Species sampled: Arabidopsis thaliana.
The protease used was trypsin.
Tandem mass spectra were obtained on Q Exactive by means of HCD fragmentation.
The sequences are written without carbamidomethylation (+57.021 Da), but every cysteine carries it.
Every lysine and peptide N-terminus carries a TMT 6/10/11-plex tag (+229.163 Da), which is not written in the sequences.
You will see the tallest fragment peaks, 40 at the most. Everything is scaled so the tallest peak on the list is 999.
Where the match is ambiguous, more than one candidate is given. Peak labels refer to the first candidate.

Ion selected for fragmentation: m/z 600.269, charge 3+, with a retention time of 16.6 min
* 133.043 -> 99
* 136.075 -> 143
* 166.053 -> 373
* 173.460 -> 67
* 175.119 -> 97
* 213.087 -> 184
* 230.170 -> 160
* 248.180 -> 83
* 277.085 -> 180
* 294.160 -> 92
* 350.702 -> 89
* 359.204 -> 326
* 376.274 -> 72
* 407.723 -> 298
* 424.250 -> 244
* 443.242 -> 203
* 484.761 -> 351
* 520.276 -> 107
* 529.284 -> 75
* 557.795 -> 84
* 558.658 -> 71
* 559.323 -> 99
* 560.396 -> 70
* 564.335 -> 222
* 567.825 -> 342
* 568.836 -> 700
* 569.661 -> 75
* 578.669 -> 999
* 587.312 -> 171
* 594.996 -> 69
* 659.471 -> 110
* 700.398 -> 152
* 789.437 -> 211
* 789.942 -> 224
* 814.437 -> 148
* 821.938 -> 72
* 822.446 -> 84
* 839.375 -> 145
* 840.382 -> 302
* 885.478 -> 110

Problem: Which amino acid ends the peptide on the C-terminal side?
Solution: Methionine, i.e. M.

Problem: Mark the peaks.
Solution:
  166.053 y1 +M[Oxidation]
  424.250 b2 +GH
  587.312 b3 +Y
  294.160 b3++
  700.398 b4 +L
  350.702 b4++
  814.437 b5 +N
  407.723 b5++
  885.478 b6 +A
  443.242 b6++
  529.284 b8++ +TA
  557.795 b9++ +G
  277.085 y2-H2O
  484.761 b7-H2O++
  520.276 b8-H2O++
  559.323 a3
  133.043 Imm-C(cam)
  136.075 Imm-Y
  230.170 cleaved tag

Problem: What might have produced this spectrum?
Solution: GHYLNATAGTCEEM[Oxidation]
Confidence: very strong, 99%

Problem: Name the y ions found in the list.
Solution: y1.